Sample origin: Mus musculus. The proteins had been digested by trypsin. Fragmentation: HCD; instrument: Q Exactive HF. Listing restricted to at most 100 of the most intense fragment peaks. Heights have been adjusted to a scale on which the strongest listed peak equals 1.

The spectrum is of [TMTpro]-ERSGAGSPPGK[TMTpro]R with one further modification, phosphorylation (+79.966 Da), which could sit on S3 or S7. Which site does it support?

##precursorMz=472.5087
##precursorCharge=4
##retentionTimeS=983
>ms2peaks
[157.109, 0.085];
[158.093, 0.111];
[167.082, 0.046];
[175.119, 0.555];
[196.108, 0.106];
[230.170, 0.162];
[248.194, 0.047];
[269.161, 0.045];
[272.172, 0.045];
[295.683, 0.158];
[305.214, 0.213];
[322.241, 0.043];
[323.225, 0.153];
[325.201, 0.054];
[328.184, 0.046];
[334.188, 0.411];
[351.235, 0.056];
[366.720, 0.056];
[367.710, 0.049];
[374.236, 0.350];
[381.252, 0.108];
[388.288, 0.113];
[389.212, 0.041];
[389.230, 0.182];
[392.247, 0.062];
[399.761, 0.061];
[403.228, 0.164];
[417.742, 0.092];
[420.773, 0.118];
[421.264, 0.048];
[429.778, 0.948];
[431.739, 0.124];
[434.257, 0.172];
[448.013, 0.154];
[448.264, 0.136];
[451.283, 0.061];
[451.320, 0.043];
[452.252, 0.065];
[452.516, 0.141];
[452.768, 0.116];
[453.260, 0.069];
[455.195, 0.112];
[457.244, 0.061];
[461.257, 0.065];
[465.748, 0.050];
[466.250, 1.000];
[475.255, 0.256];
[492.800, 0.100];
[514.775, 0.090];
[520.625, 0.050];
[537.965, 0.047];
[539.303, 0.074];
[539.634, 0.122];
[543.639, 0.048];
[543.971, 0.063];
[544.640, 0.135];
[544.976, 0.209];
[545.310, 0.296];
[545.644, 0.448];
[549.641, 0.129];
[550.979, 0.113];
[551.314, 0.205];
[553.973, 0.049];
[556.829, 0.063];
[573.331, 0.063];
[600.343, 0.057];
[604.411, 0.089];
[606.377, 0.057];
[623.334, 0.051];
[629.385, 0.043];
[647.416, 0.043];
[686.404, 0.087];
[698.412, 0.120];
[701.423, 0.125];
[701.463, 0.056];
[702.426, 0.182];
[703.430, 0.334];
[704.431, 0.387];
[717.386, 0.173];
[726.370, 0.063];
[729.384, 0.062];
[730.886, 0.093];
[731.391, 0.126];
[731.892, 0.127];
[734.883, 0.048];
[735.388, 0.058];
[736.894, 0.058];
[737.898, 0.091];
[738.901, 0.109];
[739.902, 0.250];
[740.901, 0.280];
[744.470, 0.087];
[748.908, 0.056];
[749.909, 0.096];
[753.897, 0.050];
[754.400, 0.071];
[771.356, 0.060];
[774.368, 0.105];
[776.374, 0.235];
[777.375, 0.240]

Compatible with b4^2+ at 367.710, b5^2+ at 403.228 and b6^2+ at 431.739: S7. Not compatible: S3. [TMTpro]-ERSGAGS[Phospho]PPGK[TMTpro]R, with S7 as the site.

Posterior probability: 0.99
Peak annotations:
175.119	y1
381.252	y4^2+
429.778	y5^2+
434.257	b1
295.683	b2^2+
367.710	b4^2+
403.228	b5^2+
431.739	b6^2+
157.109	y1-H2O
158.093	y1-NH3
647.416	y3-NH3
744.470	y4-NH3
421.264	y5-NH3^2+
492.800	y7-H3PO4^2+
556.829	y9-H3PO4^2+
600.343	y10-H3PO4^2+
573.331	b2-NH3
717.386	b4-NH3
466.250	b7-H3PO4^2+
514.775	b8-H3PO4^2+
448.013	p-H3PO4^4+
305.214	intact tag
448.264	p-H3PO4^4+ isotope